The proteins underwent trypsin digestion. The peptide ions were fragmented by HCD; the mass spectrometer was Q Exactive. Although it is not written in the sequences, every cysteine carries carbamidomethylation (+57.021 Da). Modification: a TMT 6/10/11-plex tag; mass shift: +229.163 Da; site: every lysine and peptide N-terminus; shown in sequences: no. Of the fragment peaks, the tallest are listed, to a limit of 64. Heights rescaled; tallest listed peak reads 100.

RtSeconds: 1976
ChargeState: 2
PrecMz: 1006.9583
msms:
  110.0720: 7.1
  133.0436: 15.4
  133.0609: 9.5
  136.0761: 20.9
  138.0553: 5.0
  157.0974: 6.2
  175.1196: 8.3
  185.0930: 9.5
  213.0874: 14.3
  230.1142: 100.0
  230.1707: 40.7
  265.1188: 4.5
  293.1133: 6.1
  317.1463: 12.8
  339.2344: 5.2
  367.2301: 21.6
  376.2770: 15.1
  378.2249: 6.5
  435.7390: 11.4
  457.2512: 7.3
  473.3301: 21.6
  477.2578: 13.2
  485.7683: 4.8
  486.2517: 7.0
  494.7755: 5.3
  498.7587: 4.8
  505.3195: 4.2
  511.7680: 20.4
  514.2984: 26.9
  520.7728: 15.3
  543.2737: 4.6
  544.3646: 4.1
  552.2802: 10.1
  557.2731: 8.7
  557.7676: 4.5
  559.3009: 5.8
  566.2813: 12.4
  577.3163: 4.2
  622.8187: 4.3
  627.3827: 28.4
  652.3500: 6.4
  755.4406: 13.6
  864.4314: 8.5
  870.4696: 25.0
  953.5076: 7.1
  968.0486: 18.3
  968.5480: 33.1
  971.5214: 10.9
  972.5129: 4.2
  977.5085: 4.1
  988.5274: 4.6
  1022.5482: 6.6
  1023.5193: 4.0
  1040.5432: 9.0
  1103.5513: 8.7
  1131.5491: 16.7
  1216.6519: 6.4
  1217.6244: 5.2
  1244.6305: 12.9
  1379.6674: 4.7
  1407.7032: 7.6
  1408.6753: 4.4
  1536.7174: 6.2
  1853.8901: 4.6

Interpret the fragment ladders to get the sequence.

For the precursor at m/z 1006.9583 in charge state 2+, the neutral mass is 2011.902 Da.

y ladder, starting at 19.018 for water plus a proton, read from the C-terminus:
y1 133.0609: +114.0431 = N
y2 230.1142: +97.0533 = P
y3 317.1463: +87.0321 = S
Gap from the last y ion to MH+: 1695.76 = a gap (residues unknown)

b fragments, read from the N-terminus, starting with one proton (1.007):
b1 367.2301: +366.2228 = H with the terminal +229.16
b2 514.2984: +147.0683 = F
b3 627.3827: +113.0843 = L/I
b4 755.4406: +128.0579 = Q
b5 870.4696: +115.0290 = D
b6 971.5214: +101.0518 = T
b7 1131.5491: +160.0277 = C(+57.02)
b8 1244.6305: +113.0814 = L/I
b9 1407.7032: +163.0727 = Y

Between the cleavages of b 1407.7032 and y 317.1463, by the precursor mass: 289.07 = tentatively C(+57.02) + E, order unknown

Result: HFLQDTCLY[gap 289.07]SPN, incomplete where a mass is shown. Read L as L or I.

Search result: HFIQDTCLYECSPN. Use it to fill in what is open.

EC[Carbamidomethyl] accounts for the 289.07 gap (calc. 289.073).
The whole peptide comes to 2011.897 Da, against 2011.902 measured.

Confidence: confident, 99%
Fragment ions:
m/z 110.0720: immonium H
m/z 133.0436: immonium C(cam)
m/z 133.0609: y1
m/z 136.0761: immonium Y
m/z 157.0974: int(SP-28)
m/z 185.0930: int(SP)
m/z 213.0874: y2-17
m/z 230.1142: y2
m/z 230.1707: whole tag
m/z 265.1188: int(YE-28)
m/z 293.1133: int(YE)
m/z 317.1463: y3
m/z 339.2344: a1
m/z 367.2301: b1
m/z 514.2984: b2
m/z 557.2731: b7-18^2
m/z 557.7676: b7-17^2
m/z 566.2813: b7^2
m/z 622.8187: b8^2
m/z 627.3827: b3
m/z 755.4406: b4
m/z 870.4696: b5
m/z 953.5076: b6-18
m/z 971.5214: b6
m/z 1103.5513: a7
m/z 1131.5491: b7
m/z 1244.6305: b8
m/z 1407.7032: b9